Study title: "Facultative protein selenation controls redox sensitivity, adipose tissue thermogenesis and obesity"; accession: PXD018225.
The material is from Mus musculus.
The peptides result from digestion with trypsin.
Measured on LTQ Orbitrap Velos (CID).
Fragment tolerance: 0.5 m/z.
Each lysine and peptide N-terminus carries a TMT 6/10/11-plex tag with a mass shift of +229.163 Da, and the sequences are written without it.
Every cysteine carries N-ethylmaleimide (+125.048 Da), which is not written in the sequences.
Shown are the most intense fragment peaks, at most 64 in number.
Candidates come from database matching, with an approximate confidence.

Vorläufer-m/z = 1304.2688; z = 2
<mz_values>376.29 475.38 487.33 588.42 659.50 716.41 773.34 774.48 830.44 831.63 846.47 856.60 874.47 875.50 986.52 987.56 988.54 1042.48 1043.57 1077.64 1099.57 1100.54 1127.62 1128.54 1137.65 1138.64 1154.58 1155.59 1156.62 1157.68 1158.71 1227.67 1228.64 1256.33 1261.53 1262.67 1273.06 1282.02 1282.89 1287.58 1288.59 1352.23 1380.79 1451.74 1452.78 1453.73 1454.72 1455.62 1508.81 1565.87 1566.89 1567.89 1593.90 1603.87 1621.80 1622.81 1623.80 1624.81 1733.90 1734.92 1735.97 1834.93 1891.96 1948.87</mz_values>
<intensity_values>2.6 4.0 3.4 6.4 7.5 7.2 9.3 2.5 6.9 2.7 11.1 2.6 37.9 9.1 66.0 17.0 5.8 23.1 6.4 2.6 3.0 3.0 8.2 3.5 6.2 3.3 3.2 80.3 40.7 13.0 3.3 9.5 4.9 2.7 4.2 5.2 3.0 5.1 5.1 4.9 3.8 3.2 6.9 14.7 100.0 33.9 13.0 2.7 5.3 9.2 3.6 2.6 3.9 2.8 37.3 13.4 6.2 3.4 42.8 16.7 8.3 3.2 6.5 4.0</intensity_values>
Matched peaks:
  376.29 y1
  475.38 y2
  487.33 b3
  659.50 y4
  716.41 b5
  773.34 b6
  774.48 b6 iso1
  846.47 a7
  874.47 b7
  875.50 b7 iso1
  986.52 y7
  987.56 y7 iso1
  1042.48 b9
  1043.57 b9 iso1
  1099.57 y8
  1127.62 a10
  1137.65 b10-18
  1155.59 b10
  1227.67 y10
  1228.64 y10 iso1
  1380.79 b12
  1451.74 b13
  1452.78 y12
  1453.73 y12 iso1
  1508.81 b14
  1565.87 y13
  1566.89 y13 iso1
  1593.90 a15
  1603.87 b15-18
  1621.80 b15
  1622.81 b15 iso1
  1733.90 y15
  1734.92 y15 iso1
  1834.93 y16
  1891.96 y17
  1948.87 b18
Top hit: GSITQGTPALPQAGIPTEALVK - 99%
PTMs: only the fixed ones
Formula: C111[13C]8H201N27[15N]2O35
Explained intensity: 79%
Backbone bonds with an ion: 13 of 21
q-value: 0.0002
Protein match: Nuclear receptor corepressor 1 (Ncor1, Q60974)
Organism: Mus musculus
Precursor neutral mass: 2606.523 Da
Residues the ladder does not order: G1-I3, T4-Q5, P8-A9, P11-Q12, P16-E18, A19-L20